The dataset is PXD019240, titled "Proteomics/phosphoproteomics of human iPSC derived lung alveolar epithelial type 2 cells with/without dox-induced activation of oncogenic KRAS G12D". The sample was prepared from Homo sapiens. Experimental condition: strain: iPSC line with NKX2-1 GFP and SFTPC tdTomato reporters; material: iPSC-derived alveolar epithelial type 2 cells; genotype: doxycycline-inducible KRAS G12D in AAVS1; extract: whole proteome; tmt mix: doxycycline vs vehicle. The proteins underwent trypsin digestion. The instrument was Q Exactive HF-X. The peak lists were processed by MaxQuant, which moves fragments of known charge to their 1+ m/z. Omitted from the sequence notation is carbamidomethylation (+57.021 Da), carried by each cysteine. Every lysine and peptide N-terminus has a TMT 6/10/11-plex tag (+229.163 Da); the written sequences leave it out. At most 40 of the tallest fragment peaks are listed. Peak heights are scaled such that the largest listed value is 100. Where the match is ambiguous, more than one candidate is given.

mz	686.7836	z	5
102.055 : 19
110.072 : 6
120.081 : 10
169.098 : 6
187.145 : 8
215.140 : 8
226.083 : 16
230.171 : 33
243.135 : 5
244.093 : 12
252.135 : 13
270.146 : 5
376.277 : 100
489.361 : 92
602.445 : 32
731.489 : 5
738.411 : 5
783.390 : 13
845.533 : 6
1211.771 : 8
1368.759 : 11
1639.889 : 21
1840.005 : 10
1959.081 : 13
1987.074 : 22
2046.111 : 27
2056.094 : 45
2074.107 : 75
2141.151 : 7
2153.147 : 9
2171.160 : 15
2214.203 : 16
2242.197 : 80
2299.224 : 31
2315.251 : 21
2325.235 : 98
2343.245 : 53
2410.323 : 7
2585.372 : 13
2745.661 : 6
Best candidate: FYQDLKDRDVTFSPATIENELIK - 99%
Formula: C148[13C]12H252N33[15N]3O46 | Calculated mass: 3428.8800 Da | Mass error: +0.5 ppm | Matched intensity: 91% | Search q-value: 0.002 | Protein: Mesencephalic astrocyte-derived neurotrophic factor (MANF, P55145) | Protein positions: 40-62 | Species: Homo sapiens
Annotated peaks:
- y1, 376.277
- y2, 489.361
- y3, 602.445
- y4, 731.489
- y5, 845.533
- b4, 783.390
- b7, 1368.759
- b9, 1639.889
- b11, 1840.005
- b12, 1987.074
- b13, 2074.107
- b14, 2171.160
- b15, 2242.197
- b16, 2343.245
- b18, 2585.372
- b13-H2O, 2056.094
- b14-H2O, 2153.147
- b16-H2O, 2325.235
- a12, 1959.081
- a13, 2046.111
- a15, 2214.203
- a16, 2315.251
- internal-PA, 169.098
- internal-TI-CO, 187.145
- internal-TI, 215.140
- internal-IE, 243.135
- internal-QD, 244.093
- internal-PAT-H2O, 252.135
- internal-PAT, 270.146
- E immonium, 102.055
- F immonium, 120.081
- cleaved tag, 230.171